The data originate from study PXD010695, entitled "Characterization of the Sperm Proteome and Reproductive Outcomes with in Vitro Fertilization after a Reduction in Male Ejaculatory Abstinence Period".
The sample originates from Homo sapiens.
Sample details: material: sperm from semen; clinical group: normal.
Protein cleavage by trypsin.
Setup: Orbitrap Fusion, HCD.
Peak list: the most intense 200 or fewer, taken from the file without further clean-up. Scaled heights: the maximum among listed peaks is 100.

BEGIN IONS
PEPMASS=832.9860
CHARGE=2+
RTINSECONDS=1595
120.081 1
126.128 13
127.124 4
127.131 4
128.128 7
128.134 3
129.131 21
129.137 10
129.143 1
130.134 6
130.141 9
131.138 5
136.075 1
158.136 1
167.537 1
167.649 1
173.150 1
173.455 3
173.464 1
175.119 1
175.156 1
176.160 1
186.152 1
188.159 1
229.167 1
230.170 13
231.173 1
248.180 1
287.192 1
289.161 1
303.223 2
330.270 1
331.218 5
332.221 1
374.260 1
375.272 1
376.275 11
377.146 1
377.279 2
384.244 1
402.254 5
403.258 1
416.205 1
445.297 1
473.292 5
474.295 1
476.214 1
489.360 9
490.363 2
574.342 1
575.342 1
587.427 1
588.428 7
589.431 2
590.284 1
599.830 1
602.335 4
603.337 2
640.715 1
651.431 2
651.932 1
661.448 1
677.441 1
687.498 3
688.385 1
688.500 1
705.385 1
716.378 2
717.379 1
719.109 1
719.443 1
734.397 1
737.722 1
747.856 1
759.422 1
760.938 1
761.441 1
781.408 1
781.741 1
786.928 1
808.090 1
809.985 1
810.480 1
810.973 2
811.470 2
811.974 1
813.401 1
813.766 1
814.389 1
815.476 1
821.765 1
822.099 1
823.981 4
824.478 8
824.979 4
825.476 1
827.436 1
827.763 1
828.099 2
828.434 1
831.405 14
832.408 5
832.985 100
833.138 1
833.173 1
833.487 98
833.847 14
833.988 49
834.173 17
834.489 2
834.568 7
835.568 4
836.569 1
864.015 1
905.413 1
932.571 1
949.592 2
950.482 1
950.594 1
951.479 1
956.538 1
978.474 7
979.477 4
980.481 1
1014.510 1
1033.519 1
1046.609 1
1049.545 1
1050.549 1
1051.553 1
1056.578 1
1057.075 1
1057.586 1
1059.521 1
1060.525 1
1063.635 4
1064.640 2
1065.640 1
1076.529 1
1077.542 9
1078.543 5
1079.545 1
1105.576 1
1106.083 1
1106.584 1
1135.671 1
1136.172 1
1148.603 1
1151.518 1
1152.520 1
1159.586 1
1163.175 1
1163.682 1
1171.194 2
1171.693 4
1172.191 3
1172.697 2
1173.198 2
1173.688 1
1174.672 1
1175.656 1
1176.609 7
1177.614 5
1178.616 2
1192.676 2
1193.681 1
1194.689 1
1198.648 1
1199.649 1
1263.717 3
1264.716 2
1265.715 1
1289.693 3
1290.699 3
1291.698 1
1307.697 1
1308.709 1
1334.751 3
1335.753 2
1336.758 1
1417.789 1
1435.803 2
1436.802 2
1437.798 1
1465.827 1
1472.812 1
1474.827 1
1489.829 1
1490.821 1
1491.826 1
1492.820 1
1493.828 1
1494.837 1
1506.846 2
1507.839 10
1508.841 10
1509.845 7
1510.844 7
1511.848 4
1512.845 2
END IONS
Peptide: [TMT6plex]-TAAENDFVVLK[TMT6plex]
ID confidence: very high
Elemental formula: C70[13C]8H127N15[15N]2O22; Theoretical neutral mass: 1663.9551 Da; Backbone bonds with an ion: 9 of 10; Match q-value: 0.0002; Protein match: Keratin, type II cytoskeletal 4 (KRT4, P19013); Location: 235-245; Species: Homo sapiens; Order taken from the database: D6-F7
Identified fragments: 120.08 [Imm-F]; 126.13 [reporter ion]; 127.12 [reporter ion]; 127.13 [reporter ion]; 128.13 [reporter ion]; 128.13 [reporter ion]; 129.13 [reporter ion]; 129.14 [reporter ion]; 129.14 [reporter ion]; 130.13 [reporter ion]; 130.14 [reporter ion]; 131.14 [reporter ion]; 230.17 [whole tag]; 231.17 [whole tag 13C]; 303.22 [a1+]; 331.22 [b1+]; 332.22 [b1+ 13C]; 374.26 [a2+]; 376.28 [y1+]; 377.15 [internal NDF]; 377.28 [y1+ 13C]; 384.24 [b2-H2O+]; 402.25 [b2+]; 403.26 [b2+ 13C]; 445.30 [a3+]; 473.29 [b3+]; 474.30 [b3+ 13C]; 476.21 [internal NDFV]; 489.36 [y2+]; 490.36 [y2+ 13C]; 574.34 [a4+]; 575.34 [a4+ 13C]; 588.43 [y3+]; 589.43 [y3+ 13C]; 602.34 [b4+]; 603.34 [b4+ 13C]; 687.50 [y4+]; 688.39 [a5+]; 688.50 [y4+ 13C]; 716.38 [b5+]; 717.38 [b5+ 13C]; 813.40 [b6-H2O+]; 823.98 [precursor-H2O++]; 824.48 [precursor-NH3++]; 824.98 [precursor-NH3++ 13C]; 825.48 [precursor-NH3++ 13C2]; 832.99 [precursor++]; 833.49 [precursor++ 13C]; 833.99 [precursor++ 13C2]; 834.49 [precursor++ 13C3]; 932.57 [y6-NH3+]; 949.59 [y6+]; 950.48 [a7+]; 950.59 [y6+ 13C]; 951.48 [a7+ 13C]; 978.47 [b7+]; 979.48 [b7+ 13C]; 980.48 [b7+ 13C2]; 1046.61 [y7-NH3+]; 1049.55 [a8+]; 1050.55 [a8+ 13C]; 1051.55 [a8+ 13C2]; 1059.52 [b8-H2O+]; 1060.53 [b8-H2O+ 13C]; 1063.64 [y7+]; 1064.64 [y7+ 13C]; 1065.64 [y7+ 13C2]; 1077.54 [b8+]; 1078.54 [b8+ 13C]; 1079.55 [b8+ 13C2]; 1159.59 [b9-NH3+]; 1174.67 [y8-H2O+]; 1175.66 [y8-NH3+]; 1176.61 [b9+]; 1177.61 [b9+ 13C]; 1178.62 [b9+ 13C2]; 1192.68 [y8+]; 1193.68 [y8+ 13C]; 1194.69 [y8+ 13C2]; 1263.72 [y9+]; 1264.72 [y9+ 13C]; 1265.72 [y9+ 13C2]; 1289.69 [b10+]; 1290.70 [b10+ 13C]; 1291.70 [b10+ 13C2]; 1334.75 [y10+]; 1335.75 [y10+ 13C]; 1336.76 [y10+ 13C2]